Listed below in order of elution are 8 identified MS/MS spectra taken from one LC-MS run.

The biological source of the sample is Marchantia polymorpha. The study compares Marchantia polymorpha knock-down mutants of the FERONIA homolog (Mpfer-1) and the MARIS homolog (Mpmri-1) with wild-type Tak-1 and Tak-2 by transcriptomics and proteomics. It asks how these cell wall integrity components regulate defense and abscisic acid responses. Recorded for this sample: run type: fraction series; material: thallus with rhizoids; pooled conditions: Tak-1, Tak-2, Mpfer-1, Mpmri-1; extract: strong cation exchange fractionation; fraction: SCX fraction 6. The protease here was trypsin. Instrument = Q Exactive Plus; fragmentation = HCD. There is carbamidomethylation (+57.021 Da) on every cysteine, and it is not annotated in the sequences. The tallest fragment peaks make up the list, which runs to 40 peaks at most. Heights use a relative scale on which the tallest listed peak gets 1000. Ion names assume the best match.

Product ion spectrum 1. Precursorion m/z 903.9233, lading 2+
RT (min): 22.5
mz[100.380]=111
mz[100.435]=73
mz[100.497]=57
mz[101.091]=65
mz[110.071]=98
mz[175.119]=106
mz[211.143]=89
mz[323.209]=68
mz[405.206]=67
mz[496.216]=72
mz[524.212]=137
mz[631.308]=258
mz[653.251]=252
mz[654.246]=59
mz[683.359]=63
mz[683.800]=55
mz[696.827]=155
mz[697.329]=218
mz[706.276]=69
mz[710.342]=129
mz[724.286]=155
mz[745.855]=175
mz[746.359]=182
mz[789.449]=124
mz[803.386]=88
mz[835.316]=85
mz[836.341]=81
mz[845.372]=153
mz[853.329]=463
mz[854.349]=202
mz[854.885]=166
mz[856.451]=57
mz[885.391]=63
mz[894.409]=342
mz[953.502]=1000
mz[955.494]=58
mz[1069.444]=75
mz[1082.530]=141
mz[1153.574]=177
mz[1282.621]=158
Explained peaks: 175.119 = y1, 405.206 = y3, 631.308 = y5, 856.451 = y7, 953.502 = y8, 1082.530 = y9, 1153.574 = y10, 1282.621 = y11, 710.342 = y12++, 745.855 = y13++, 803.386 = y14++, 524.212 = b5, 653.251 = b6, 724.286 = b7, 853.329 = b8, 706.276 = b7-H2O, 835.316 = b8-H2O, 496.216 = a5, 894.409 = precursor-H2O++, 323.209 = int. PPK, 110.071 = imm(H), 746.359 = y13++ 13C
Ranked matches:
#1 EADAHEAEPPKPETER with an M+1 precursor	99%
Mods: none
Elemental formula: C75H116N22O30
Bond coverage: 11 of 15

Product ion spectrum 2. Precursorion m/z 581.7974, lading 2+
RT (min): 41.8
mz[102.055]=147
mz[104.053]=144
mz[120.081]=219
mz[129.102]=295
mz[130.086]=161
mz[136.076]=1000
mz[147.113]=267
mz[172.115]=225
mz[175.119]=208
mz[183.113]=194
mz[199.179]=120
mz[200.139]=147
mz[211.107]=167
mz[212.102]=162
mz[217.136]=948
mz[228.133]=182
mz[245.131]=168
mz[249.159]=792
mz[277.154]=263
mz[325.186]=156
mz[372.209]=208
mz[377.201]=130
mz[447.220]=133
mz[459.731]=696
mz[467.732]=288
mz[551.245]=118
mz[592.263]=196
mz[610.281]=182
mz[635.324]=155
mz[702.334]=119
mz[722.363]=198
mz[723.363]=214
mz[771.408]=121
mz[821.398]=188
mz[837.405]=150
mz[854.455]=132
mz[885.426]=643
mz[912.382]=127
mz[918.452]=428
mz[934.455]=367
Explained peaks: 147.113 = y1, 447.220 = y4, 610.281 = y5, 723.363 = y6, 837.405 = y7, 934.455 = y8, 467.732 = y8++, 228.133 = b2, 325.186 = b3, 129.102 = y1-H2O, 130.086 = y1-NH3, 592.263 = y5-H2O, 211.107 = b2-NH3, 200.139 = a2, 102.055 = imm(E), 136.076 = imm(Y)
Ranked matches:
#1 LNPNLYENGK with an M+1 precursor	90%
Mods: none
Elemental formula: C51H80N14O17
Bond coverage: 6 of 9

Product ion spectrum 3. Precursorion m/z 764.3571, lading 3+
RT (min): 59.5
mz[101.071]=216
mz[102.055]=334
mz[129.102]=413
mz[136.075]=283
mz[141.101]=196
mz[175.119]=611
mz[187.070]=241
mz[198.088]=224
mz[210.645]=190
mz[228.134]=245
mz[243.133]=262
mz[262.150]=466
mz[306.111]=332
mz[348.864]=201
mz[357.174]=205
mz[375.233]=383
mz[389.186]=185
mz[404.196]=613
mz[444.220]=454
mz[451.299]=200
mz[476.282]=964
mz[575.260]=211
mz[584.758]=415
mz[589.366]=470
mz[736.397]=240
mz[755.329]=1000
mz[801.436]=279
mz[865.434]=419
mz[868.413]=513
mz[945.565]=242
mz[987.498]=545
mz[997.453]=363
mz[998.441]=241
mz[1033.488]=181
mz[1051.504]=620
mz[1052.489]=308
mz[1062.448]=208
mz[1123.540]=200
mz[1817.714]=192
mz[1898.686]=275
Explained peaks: 175.119 = y1, 262.150 = y2, 375.233 = y3, 476.282 = y4, 589.366 = y5, 736.397 = y6, 865.434 = y7, 1051.504 = y9, 755.329 = b8, 868.413 = b9, 997.453 = b10, 584.758 = b12++, 1033.488 = y9-H2O, 187.070 = int. GE, 228.134 = int. AGV, 243.133 = int. IE, 357.174 = int. IEN, 102.055 = imm(E)
Ranked matches:
#1 SSTDHAGVIENGAGEEM[Oxidation]ITISR with an M+1 precursor	90%
#2 SSTDHAGVIEN[Deamidated]GAGEEM[Oxidation]ITISR	5%
The extra dalton could be deamidation or an isotope peak.
Mods: oxidation on M17
Elemental formula: C92H152N28O38S
Bond coverage: 12 of 21
Protein's organism: Marchantia polymorpha

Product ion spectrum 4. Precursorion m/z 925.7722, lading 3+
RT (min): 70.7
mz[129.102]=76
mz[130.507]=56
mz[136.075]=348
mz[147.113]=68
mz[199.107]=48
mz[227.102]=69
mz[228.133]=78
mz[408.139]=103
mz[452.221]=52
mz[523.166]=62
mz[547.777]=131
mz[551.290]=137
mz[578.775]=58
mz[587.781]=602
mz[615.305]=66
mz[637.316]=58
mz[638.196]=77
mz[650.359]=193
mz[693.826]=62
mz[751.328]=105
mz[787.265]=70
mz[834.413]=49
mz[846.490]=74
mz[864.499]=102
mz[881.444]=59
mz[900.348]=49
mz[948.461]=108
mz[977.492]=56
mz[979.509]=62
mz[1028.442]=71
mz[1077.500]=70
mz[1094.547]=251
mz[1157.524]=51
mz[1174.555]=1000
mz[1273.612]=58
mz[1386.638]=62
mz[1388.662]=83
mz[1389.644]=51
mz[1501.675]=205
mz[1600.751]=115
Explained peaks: 147.113 = y1, 834.413 = y7, 948.461 = y8, 1077.500 = y9, 1174.555 = y10, 587.781 = y10++, 1273.612 = y11, 637.316 = y11++, 1388.662 = y12, 228.133 = b2, 452.221 = b4, 551.290 = b5, 650.359 = b6, 864.499 = b8, 979.509 = b9, 1094.547 = b10, 547.777 = b10++, 1386.638 = b12, 693.826 = b12++, 1501.675 = b13, 1600.751 = b14, 129.102 = y1-H2O, 1157.524 = y10-NH3, 578.775 = y10-H2O++, 846.490 = b8-H2O, 199.107 = int. PE-CO, 227.102 = int. PE, 408.139 = int. DYE, 523.166 = int. DDYE, 136.075 = imm(Y)
Ranked matches:
#1 LNSHVVTIDDYEDVPENSEDDLKK with an M+1 precursor	99%
Mods: none
Elemental formula: C118H184N30O47
Bond coverage: 14 of 23
Protein's organism: Marchantia polymorpha

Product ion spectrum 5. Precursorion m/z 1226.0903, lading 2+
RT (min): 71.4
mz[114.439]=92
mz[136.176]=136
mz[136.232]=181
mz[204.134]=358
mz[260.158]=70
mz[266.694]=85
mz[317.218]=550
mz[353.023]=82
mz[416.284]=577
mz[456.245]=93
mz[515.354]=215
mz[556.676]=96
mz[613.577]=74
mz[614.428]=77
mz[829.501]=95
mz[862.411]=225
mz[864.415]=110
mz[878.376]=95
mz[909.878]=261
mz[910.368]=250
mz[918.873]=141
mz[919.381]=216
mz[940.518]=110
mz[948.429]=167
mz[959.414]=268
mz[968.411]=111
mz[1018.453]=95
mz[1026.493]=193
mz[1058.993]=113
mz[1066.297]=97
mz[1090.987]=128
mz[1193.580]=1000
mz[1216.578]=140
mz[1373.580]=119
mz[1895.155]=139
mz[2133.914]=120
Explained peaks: 204.134 = y2, 317.218 = y3, 416.284 = y4, 515.354 = y5, 614.428 = y6, 829.501 = y9, 862.411 = y16++, 948.429 = y18++, 1026.493 = y20++, 1090.987 = y21++, 456.245 = b5, 864.415 = b9, 1373.580 = b13, 918.873 = b18++, 968.411 = b19++, 1058.993 = y21-CH4SO++, 909.878 = b18-H2O++, 959.414 = b19-H2O++, 1193.580 = precursor-CH4SO++, 1216.578 = precursor-H2O++, 919.381 = b18++ 13C
Ranked matches:
#1 AVVEGVGDHGCEYM[Oxidation]TGGTVVVLGK with an M+1 precursor	99%
Mods: oxidation on M14
Elemental formula: C104H168N28O36S2
Bond coverage: 13 of 23

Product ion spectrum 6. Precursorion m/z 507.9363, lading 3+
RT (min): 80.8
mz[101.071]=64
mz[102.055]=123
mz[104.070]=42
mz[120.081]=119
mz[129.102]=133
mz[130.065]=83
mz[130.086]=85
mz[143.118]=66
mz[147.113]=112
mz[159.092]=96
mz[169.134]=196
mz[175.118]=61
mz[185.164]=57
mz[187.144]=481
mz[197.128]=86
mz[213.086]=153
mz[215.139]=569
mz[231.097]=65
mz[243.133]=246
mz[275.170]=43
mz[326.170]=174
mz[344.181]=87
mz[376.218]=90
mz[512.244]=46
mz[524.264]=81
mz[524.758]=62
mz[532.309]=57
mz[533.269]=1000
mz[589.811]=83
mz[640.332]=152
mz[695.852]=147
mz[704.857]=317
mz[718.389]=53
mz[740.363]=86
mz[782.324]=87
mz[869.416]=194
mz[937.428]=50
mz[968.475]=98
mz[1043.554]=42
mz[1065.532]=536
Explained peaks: 147.113 = y1, 275.170 = y2, 376.218 = y3, 532.309 = y5, 718.389 = y6, 869.416 = y7, 968.475 = y8, 1065.532 = y9, 533.269 = y9++, 589.811 = y10++, 640.332 = y11++, 704.857 = y12++, 243.133 = b2, 344.181 = b3, 129.102 = y1-H2O, 130.086 = y1-NH3, 524.264 = y9-H2O++, 524.758 = y9-NH3++, 695.852 = y12-H2O++, 326.170 = b3-H2O, 215.139 = a2, 169.134 = int. PV-CO, 197.128 = int. PV, 213.086 = int. ET-H2O, 231.097 = int. ET, 101.071 = imm(Q), 102.055 = imm(E), 159.092 = imm(W)
Ranked matches:
#1 IETLPVEWGVTQK, carrying a sodium ion in place of a proton (+21.982 Da) at an undetermined site	90%

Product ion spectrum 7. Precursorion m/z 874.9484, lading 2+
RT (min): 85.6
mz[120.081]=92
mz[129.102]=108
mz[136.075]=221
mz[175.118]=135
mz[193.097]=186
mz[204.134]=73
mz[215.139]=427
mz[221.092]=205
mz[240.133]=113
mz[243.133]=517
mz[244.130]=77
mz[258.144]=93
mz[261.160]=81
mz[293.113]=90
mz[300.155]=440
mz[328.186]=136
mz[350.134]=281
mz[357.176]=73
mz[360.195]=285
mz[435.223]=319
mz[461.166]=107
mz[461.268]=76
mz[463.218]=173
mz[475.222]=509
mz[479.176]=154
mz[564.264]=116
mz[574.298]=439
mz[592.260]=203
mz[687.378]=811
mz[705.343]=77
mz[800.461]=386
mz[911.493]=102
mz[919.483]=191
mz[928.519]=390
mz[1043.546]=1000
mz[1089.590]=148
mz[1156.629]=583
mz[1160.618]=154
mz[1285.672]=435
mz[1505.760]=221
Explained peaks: 175.118 = y1, 360.195 = y3, 475.222 = y4, 574.298 = y5, 687.378 = y6, 800.461 = y7, 928.519 = y8, 1043.546 = y9, 1156.629 = y10, 1285.672 = y11, 1505.760 = y13, 243.133 = b2, 300.155 = b3, 463.218 = b4, 592.260 = b5, 705.343 = b6, 911.493 = y8-NH3, 215.139 = a2, 435.223 = a4, 564.264 = a5, 193.097 = int. GY-CO, 221.092 = int. GY, 293.113 = int. YE, 328.186 = int. LVD, 350.134 = int. EGY, 357.176 = int. IDQ, 479.176 = int. EGYE, 136.075 = imm(Y)
Ranked matches:
#1 LEGYEIDQILVDNAR with an M+1 precursor	99%
Mods: none
Elemental formula: C76H122N20O27
Bond coverage: 12 of 14
Protein's organism: Marchantia polymorpha

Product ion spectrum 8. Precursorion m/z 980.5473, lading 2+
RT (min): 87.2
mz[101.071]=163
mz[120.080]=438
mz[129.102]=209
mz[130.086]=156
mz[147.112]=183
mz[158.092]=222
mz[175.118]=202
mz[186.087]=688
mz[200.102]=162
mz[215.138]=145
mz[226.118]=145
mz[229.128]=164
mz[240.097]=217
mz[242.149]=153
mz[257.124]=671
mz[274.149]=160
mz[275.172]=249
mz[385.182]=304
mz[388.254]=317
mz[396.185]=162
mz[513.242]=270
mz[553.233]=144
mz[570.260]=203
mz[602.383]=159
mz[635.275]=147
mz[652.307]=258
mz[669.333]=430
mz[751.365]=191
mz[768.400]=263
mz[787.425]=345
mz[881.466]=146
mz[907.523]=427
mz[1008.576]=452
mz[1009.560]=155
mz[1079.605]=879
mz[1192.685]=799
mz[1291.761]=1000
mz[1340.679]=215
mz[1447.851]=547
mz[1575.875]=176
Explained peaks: 147.112 = y1, 275.172 = y2, 388.254 = y3, 602.383 = y5, 907.523 = y8, 1008.576 = y9, 1079.605 = y10, 1192.685 = y11, 1291.761 = y12, 1447.851 = y14, 186.087 = b2, 257.124 = b3, 385.182 = b4, 513.242 = b5, 570.260 = b6, 669.333 = b7, 768.400 = b8, 129.102 = y1-H2O, 130.086 = y1-NH3, 240.097 = b3-NH3, 553.233 = b6-NH3, 652.307 = b7-NH3, 751.365 = b8-NH3, 1340.679 = b14-H2O, 158.092 = a2, 229.128 = a3, 200.102 = int. AQ, 215.138 = int. TI, 242.149 = int. IQ, 101.071 = imm(Q), 120.080 = imm(F)
Ranked matches:
#1 NAAQQGVVIATGFTTIIQK	99%
Mods: none
Elemental formula: C87H146N24O27
Bond coverage: 14 of 18
Protein's organism: Marchantia polymorpha